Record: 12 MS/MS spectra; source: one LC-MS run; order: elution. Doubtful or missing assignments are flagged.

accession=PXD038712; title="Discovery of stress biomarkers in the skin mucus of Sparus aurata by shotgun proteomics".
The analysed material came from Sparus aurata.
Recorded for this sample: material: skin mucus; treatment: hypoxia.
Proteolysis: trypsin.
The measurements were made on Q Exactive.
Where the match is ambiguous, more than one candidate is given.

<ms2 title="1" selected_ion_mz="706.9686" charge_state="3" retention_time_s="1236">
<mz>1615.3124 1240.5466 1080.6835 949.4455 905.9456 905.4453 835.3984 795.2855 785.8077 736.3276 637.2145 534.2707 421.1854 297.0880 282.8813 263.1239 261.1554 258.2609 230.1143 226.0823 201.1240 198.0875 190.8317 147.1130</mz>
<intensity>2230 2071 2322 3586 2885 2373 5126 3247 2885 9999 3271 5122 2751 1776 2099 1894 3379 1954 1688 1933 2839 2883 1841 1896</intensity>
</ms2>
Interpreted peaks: 147.1130 y1 | 226.0823 b2-H2O | 230.1143 internal-TQ | 261.1554 y2 | 421.1854 y3 | 534.2707 y4 | 637.2145 b5-H2O | 736.3276 y6 | 795.2855 b7-H2O | 835.3984 y7 | 949.4455 y8
Likeliest peptide: ENC(cam)NHASTQQNVSDLC(cam)NK 90%
Mods: carbamidomethylation on C3 and carbamidomethylation on C16
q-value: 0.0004
Order taken from the database: E1-Q10, S13-D14

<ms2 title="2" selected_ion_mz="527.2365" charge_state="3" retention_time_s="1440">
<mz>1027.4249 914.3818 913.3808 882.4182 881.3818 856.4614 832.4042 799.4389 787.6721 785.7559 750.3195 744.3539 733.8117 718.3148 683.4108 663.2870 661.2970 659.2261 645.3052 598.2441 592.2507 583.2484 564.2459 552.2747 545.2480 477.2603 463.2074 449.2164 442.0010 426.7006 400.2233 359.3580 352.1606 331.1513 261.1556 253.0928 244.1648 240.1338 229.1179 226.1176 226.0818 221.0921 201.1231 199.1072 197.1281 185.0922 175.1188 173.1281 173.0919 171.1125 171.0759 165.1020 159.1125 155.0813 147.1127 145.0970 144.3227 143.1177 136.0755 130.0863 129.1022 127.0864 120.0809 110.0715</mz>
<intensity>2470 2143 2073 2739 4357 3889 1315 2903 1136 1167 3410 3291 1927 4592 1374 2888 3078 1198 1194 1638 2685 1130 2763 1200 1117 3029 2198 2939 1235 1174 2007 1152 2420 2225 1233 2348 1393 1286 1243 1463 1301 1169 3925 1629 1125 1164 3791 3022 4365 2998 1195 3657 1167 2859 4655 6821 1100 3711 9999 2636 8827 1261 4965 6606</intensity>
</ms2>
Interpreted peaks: 110.0715 imm(H) | 136.0755 imm(Y) | 173.1281 a2 | 175.1188 y1 | 201.1231 b2 | 352.1606 internal-VDH | 463.2074 y3 | 552.2747 b5 | 592.2507 y4 | 663.2870 y5 | 750.3195 y6 | 913.3808 y7 | 914.3818 y7 M+1 | 1027.4249 y8
Likeliest peptide: LSVDHNYSAEQC(cam)R via the M+1 peak 98%
Mods: carbamidomethylation on C12
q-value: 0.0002
Order taken from the database: L1-S2, V3-H5, Q11-C12

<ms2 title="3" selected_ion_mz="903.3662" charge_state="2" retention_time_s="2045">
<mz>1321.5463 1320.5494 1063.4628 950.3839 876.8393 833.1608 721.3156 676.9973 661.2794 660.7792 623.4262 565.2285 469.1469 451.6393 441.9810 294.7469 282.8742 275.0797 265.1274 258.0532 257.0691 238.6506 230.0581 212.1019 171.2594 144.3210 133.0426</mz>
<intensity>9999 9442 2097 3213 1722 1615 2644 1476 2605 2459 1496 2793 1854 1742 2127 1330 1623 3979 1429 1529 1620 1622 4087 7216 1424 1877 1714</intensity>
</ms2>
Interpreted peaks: 133.0426 a1 | 212.1019 internal-NP | 257.0691 b2-H2O | 258.0532 b2-NH3 | 275.0797 b2 | 469.1469 b4-NH3 | 565.2285 y4 | 660.7792 y11 2+ | 661.2794 y11 2+ M+1 | 721.3156 y6 | 950.3839 y8 | 1063.4628 y9 | 1320.5494 y11 | 1321.5463 y11 M+1
Likeliest peptide: C(cam)NPNPC(cam)LNN(deam)GVC(cam)EEK 85%; else C(cam)NPNPC(cam)LN(deam)NGVC(cam)EEK 5%
Localization is not certain.
Mods: carbamidomethylation on C1, carbamidomethylation on C6, deamidation on N9 and carbamidomethylation on C12
Order taken from the database: C1-N2, P3-N4, P5-C6, N8-N9, G10-V11, C12-K15

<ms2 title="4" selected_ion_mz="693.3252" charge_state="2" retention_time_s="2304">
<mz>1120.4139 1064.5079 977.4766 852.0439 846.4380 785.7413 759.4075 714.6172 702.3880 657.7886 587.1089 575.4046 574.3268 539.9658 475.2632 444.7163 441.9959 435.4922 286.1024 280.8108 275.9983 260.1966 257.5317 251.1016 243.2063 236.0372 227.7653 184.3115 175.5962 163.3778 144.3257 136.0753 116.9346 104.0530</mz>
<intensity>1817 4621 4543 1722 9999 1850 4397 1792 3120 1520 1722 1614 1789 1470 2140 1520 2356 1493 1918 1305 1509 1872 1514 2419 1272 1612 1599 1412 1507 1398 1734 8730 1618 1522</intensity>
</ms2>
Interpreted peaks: 104.0530 imm(M) | 136.0753 imm(Y) | 251.1016 internal-YS | 475.2632 y5 | 574.3268 y6 | 702.3880 y8 | 759.4075 y9 | 846.4380 y10 | 977.4766 y11 | 1064.5079 y12
Likeliest peptide: SAYSMSGGAVSGGVR 99%
Mods: none
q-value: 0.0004
Order taken from the database: S1-Y3, G8-A9, S11-R15

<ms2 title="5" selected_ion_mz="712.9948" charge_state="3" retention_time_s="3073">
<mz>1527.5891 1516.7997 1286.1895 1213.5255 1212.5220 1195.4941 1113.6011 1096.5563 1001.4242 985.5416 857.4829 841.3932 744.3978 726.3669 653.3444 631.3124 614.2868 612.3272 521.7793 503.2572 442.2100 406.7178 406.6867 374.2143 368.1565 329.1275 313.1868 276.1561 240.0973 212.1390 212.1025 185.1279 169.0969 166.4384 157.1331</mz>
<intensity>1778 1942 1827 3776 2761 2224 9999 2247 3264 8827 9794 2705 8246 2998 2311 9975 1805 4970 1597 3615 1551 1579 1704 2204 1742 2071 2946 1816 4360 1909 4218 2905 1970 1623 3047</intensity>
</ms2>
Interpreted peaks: 276.1561 y2 | 442.2100 b4 | 726.3669 y6 | 841.3932 y7 | 1001.4242 y8 | 1195.4941 y10-NH3 | 1212.5220 y10 | 1213.5255 y10 M+1
Likeliest peptide: LPAC(cam)PRQ(deam)TPNC(cam)DTTTFEK 65%; else LPAC(cam)PRQTPNC(cam)DTTTFEK via the M+1 peak 15%; else LPAC(cam)PRQTPN(deam)C(cam)DTTTFEK 10%
Deamidation and a 13C precursor both add about 1 Da.

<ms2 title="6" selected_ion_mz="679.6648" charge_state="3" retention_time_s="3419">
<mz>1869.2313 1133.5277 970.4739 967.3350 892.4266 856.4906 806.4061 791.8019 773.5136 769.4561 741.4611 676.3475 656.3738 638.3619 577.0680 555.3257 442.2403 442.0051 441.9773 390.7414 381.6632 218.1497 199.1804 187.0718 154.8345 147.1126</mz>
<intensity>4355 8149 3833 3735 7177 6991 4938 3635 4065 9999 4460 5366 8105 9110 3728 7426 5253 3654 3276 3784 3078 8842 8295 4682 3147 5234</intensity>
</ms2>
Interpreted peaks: 147.1126 y1 | 187.0718 internal-GE | 218.1497 y2 | 442.2403 b4 | 555.3257 b5 | 638.3619 b6-H2O | 656.3738 b6 | 676.3475 y6 | 741.4611 a7 | 769.4561 b7 | 856.4906 b8 | 892.4266 y8
Likeliest peptide: RGEVLTISC(cam)ESETVEEAK 99%
Mods: carbamidomethylation on C9
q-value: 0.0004
Order taken from the database: R1-V4, C9-E10, S11-E12, T13-E16

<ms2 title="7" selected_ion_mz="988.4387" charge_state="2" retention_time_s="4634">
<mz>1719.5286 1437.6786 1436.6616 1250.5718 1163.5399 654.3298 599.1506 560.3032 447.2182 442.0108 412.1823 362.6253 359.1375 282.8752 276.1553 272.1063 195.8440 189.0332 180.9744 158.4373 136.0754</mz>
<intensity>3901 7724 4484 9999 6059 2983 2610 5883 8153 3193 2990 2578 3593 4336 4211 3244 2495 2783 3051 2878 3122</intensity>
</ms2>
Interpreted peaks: 136.0754 imm(Y) | 272.1063 b3-H2O | 276.1553 y2 | 359.1375 b4-H2O | 447.2182 y4 | 560.3032 y5 | 1163.5399 y11 | 1250.5718 y12 | 1436.6616 y14
Likeliest peptide: ASMSYSVSGMDNSVIGNEK 90%
Mods: none
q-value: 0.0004
Order taken from the database: A1-Y5, S6-V7, G9-V14, G16-N17, E18-K19

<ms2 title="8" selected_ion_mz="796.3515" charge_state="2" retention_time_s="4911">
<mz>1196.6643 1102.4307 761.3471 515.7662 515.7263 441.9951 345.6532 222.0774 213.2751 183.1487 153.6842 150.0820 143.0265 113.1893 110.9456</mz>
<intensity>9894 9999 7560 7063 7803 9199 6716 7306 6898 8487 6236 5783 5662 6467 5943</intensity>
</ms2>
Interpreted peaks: 761.3471 y7 | 1102.4307 b11
Likeliest peptide: DNNQSEAASGQQGER via the M+1 peak 35%; else other 65%

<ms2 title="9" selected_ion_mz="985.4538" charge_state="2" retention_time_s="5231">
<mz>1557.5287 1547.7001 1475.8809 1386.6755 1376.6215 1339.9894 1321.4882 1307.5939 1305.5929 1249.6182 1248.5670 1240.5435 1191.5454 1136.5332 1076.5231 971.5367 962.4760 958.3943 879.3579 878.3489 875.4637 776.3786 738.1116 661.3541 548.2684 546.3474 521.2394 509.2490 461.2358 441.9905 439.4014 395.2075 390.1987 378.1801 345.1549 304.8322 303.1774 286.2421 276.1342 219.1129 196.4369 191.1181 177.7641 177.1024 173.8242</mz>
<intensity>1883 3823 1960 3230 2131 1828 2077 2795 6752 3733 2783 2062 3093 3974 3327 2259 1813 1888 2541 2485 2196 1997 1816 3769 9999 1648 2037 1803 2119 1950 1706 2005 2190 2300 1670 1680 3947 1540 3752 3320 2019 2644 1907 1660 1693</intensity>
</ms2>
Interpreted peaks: 191.1181 a2 | 219.1129 b2 | 390.1987 y4 | 548.2684 y6 | 879.3579 y9
Likeliest peptide: FALLQIDSDSDSEASDAGK via the M+1 peak 40%; else SGLSSQRGNGGSSGSSSSSQR 20%; else other 40%
The fragments do not clearly separate these candidates.

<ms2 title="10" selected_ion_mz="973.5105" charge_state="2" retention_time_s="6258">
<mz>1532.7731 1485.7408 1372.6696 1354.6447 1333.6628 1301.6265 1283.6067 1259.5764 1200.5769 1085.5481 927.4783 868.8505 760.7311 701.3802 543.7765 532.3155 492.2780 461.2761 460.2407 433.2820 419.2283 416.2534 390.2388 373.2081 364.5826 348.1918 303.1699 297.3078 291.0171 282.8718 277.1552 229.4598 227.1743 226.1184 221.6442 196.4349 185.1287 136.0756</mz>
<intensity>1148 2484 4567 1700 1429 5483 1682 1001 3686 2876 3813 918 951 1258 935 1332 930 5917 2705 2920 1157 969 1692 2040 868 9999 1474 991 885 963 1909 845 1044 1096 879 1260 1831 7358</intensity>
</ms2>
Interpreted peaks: 136.0756 imm(Y) | 185.1287 b2 | 227.1743 internal-LI | 277.1552 internal-LY | 348.1918 b3 | 373.2081 y3 | 390.2388 internal-LYL | 433.2820 a4 | 460.2407 y4 | 461.2761 b4 | 701.3802 y6 | 927.4783 y8 | 1085.5481 y10 | 1200.5769 y11 | 1283.6067 y12-H2O | 1301.6265 y12 | 1354.6447 y13-H2O | 1372.6696 y13 | 1485.7408 y14
Likeliest peptide: ALYLIATN(deam)GTPELQSPEK 99%
Mods: deamidation on N8
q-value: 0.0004
Order taken from the database: A1-L2, G9-T10, P11-E12, L13-Q14, P16-K18

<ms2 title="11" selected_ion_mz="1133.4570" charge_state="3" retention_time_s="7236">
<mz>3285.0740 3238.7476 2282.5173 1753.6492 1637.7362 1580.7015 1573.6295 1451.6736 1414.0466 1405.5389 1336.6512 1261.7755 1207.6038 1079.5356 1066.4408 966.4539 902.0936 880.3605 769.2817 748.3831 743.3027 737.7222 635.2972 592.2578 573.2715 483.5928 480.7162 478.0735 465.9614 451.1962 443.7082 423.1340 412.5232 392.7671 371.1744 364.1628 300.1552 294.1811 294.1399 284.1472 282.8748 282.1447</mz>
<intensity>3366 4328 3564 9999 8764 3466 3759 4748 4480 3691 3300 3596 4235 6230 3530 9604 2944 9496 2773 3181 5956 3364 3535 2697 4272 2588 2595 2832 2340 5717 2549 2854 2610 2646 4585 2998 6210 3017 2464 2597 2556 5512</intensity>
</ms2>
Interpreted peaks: 282.1447 b3-H2O | 300.1552 b3 | 364.1628 y3 | 371.1744 internal-IC(cam)P | 423.1340 internal-FC(cam)D | 451.1962 y4 | 573.2715 b5 | 743.3027 y6 | 880.3605 y7 | 1066.4408 y8 | 1753.6492 y14
Likeliest peptide: TPTIC(cam)PLFC(cam)DYYNPDGEC(cam)EWHYESC(cam)GK 90%
Mods: carbamidomethylation on C5, carbamidomethylation on C9, carbamidomethylation on C18 and carbamidomethylation on C25
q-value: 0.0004
Order taken from the database: T1-T3, I4-C5, P6-N13, P14-E19, Y22-E23, C25-K27

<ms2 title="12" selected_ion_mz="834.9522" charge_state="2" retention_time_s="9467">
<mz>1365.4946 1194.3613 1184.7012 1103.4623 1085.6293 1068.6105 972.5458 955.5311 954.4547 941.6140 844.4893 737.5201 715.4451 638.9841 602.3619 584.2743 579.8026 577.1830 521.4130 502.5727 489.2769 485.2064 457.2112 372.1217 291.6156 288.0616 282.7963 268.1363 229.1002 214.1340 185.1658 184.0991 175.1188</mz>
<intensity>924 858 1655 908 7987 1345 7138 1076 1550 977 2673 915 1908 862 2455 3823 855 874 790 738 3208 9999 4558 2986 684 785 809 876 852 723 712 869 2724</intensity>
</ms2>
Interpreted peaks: 175.1188 y1 | 229.1002 a2 | 372.1217 b3 | 457.2112 a4 | 485.2064 b4 | 489.2769 y4 | 584.2743 b5 | 602.3619 y5 | 715.4451 y6 | 844.4893 y7 | 954.4547 b8 | 972.5458 y8 | 1068.6105 y9-NH3 | 1085.6293 y9 | 1184.7012 y10
Likeliest peptide: C(pyrocam)IDLVIQELINTVR 70%; else other 30%